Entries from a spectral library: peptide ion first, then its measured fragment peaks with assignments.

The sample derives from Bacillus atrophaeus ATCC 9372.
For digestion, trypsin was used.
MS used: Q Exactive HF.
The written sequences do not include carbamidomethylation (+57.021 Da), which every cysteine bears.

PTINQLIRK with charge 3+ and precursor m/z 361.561
84.045/38 immonium Q-NH3
84.081/17 immonium K-NH3
86.097/100 immonium L/I
87.055/7 immonium N
101.071/18 immonium Q
110.071/7
120.081/11
129.102/7 y1-H2O
130.086/6 y1-NH3
147.112/7 y1
171.113/20 a2
175.119/8
181.096/9 b2-H2O
187.144/56 int. TI-CO
197.128/9 int. TI-H2O
199.108/18 b2
209.049/21
215.138/11 int. TI
243.108/6 int. NQ
288.203/23
294.181/12 b3-H2O
303.036/36
303.170/6
303.214/14 y2
312.191/9 b3
320.713/8 y5-NH3²⁺
368.725/11
386.245/15 y6²⁺
401.284/8
416.297/63 y3
426.230/15 b4
442.786/10 y7²⁺
443.258/19
493.311/15 y8²⁺
529.382/26 y4
554.293/8 b5
640.411/6 y5-NH3
657.441/10 y5
754.454/16 y6-NH3
771.481/32 y6
Probability: 99%

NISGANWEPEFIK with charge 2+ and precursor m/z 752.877
120.081/8 immonium F
129.102/16 y1-H2O
143.081/19
147.113/14 y1
155.118/13
157.133/7
183.112/14
200.139/99 a2
211.107/8 b2-NH3
228.134/33 b2
243.134/9
244.165/14
272.123/45
314.171/8
315.166/9 b3
333.188/21
357.213/9
374.167/12 int. PEF
385.207/38
407.266/6 y3
498.290/8
505.237/14
604.303/18
619.311/6
633.359/71 y5
717.383/6
743.354/6 b7
744.390/11 y6-H2O
762.405/12 y6
774.408/57
845.445/44
948.486/15 y7
1008.508/100
1062.521/11 y8
1121.590/27
1122.578/9
1133.556/6 y9
1190.578/14 y10
1259.599/7 y11-H2O
1277.614/41 y11
Probability: 99%

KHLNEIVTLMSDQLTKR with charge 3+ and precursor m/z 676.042
175.118/27 y1
184.107/17
212.103/67
231.124/23
233.164/21
249.159/17
251.150/16 int. HL
357.175/13 int. LNE
404.259/13 y3
424.234/14 y7²⁺
440.224/18
459.264/15 b8-H2O²⁺
468.267/14 b8²⁺
489.752/16 y8²⁺
517.343/15 y4
545.771/22
607.320/12
619.312/13
622.325/12 b5
633.343/33 y16³⁺
645.408/27 y5
735.411/18 b6
760.437/22 y6
834.477/14 b7
847.463/87 y7
878.435/81
879.439/100
880.976/14 y15²⁺
881.463/12
917.524/19 b8-H2O
935.531/27 b8
949.507/13 y16²⁺
978.504/80 y8
993.473/17
1048.600/17 b9
1089.535/25
1090.530/55
1091.557/28
1092.574/16
1192.630/35 y10
Probability: 99%